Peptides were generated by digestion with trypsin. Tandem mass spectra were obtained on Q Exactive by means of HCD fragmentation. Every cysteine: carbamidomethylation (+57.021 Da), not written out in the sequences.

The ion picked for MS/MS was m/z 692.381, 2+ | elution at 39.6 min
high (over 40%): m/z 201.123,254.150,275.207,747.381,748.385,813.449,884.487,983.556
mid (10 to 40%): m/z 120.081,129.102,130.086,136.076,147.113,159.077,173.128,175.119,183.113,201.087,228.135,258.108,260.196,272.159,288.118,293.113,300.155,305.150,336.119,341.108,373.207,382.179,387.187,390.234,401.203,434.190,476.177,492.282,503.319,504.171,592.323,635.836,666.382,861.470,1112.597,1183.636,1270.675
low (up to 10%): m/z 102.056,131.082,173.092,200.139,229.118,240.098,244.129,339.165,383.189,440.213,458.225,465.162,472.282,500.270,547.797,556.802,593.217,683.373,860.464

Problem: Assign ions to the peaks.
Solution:
| m/z | ion |
|---|---|
| 102.056 | E immonium |
| 120.081 | F immonium |
| 129.102 | y1-H2O |
| 130.086 | y1-NH3 |
| 131.082 | internal-SA-CO |
| 136.076 | Y immonium |
| 147.113 | y1 |
| 159.077 | internal-SA |
| 173.092 | internal-AE-CO |
| 173.128 | a2 |
| 183.113 | b2-H2O |
| 201.087 | internal-AE |
| 201.123 | b2 |
| 229.118 | internal-EV |
| 244.129 | internal-DK |
| 254.150 | b3-H2O |
| 272.159 | b3 |
| 275.207 | y2 |
| 288.118 | internal-SAE |
| 300.155 | internal-AEV |
| 373.207 | y3-NH3 |
| 382.179 | internal-AFY |
| 383.189 | b4-H2O |
| 387.187 | internal-SAEV |
| 390.234 | y3 |
| 401.203 | b4 |
| 492.282 | y8²⁺ |
| 500.270 | b5 |
| 503.319 | y4 |
| 547.797 | y9-H2O²⁺ |
| 556.802 | y9²⁺ |
| 592.323 | y10²⁺ |
| 635.836 | y11²⁺ |
| 666.382 | y5 |
| 683.373 | prec-H2O²⁺ |
| 813.449 | y6 |
| 884.487 | y7 |
| 983.556 | y8 |
| 1112.597 | y9 |
| 1183.636 | y10 |
| 1270.675 | y11 |

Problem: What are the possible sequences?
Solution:
1. LSAEVAFYLDKK (secure)

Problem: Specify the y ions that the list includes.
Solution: y1, y2, y3, y4, y5, y6, y7, y8, y9, y10 and y11.

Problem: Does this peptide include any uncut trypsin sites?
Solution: 1; cleavage was missed after K11.

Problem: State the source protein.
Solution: Apolipophorin (PSYICH_LOCUS3168, A0A9P0CET2), residues 2163 to 2174.